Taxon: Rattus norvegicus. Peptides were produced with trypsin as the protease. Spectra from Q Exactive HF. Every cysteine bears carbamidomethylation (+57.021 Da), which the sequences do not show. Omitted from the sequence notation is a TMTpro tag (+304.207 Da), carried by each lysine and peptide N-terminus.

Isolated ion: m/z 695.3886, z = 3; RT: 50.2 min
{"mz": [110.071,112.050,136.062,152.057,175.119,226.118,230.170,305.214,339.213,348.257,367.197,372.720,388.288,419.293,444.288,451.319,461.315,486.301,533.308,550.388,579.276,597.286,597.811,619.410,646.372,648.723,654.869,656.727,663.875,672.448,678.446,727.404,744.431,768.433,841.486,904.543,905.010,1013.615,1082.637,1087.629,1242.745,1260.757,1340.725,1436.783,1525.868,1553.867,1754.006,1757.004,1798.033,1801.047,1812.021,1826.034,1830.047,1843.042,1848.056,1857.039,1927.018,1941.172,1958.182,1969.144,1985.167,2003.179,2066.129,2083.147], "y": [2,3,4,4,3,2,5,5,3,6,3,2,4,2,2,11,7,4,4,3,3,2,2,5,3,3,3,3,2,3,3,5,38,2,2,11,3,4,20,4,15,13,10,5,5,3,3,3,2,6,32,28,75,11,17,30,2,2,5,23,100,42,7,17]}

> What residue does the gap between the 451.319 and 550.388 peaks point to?
Spacing 99.069 -> valine (V), residue mass 99.068.

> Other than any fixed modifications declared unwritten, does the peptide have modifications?
Yes, it has phosphorylation on S7.

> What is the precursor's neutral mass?
Computed: 2083.144 Da. Method: (m/z − 1.00728) × 3.

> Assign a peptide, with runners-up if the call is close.
RPADIRS(+79.97)PEQVK (confidence 99%)

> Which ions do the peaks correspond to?
tag ion at 305.214, b(4)^2+ at 372.720, y(1) at 451.319, b(1) at 461.315, y(2) at 550.388, b(9)-98^2+ at 654.869, y(3) at 678.446, b(4)-17 at 727.404, b(4) at 744.431, b(11)-98^2+ at 768.433, y(5) at 904.543, b(6) at 1013.615, b(7)-98 at 1082.637, y(8)-98 at 1242.745, y(8) at 1340.725, b(10)-98 at 1436.783, y(11)-98 at 1525.868